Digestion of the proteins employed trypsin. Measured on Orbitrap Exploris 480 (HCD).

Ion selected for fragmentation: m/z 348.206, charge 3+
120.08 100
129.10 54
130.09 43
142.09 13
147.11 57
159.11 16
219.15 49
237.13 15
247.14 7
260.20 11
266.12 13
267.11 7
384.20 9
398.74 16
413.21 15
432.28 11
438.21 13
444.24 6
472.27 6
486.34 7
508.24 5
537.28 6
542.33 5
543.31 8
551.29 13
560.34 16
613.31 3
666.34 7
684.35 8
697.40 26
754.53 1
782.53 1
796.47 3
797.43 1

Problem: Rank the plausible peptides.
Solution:
1. VFVHQTAIK: 0.99

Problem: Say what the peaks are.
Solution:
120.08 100 imm(F)
129.10 54 y1-H2O+
130.09 43 y1-NH3+
142.09 13 none
147.11 57 y1+
159.11 16 none
219.15 49 a2+
237.13 15 int VH
247.14 7 b2+
260.20 11 y2+
266.12 13 int HQ
267.11 7 none
384.20 9 int FVH
398.74 16 y7++
413.21 15 none
432.28 11 y4+
438.21 13 int HQTA
444.24 6 none
472.27 6 y8++
486.34 7 none
508.24 5 none
537.28 6 none
542.33 5 y5-H2O+
543.31 8 y5-NH3+
551.29 13 none
560.34 16 y5+
613.31 3 none
666.34 7 none
684.35 8 none
697.40 26 y6+
754.53 1 none
782.53 1 none
796.47 3 y7+
797.43 1 none

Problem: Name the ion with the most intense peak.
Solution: m/z 120.08 is assigned as imm(F), that is, the immonium ion of phenylalanine.

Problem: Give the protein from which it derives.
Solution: Y-box-binding protein 1 (YBX1, P67809), residues 84 to 92; number of other genes with the same peptide: 2.

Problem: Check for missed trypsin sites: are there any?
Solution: None present.

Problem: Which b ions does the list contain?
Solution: b2.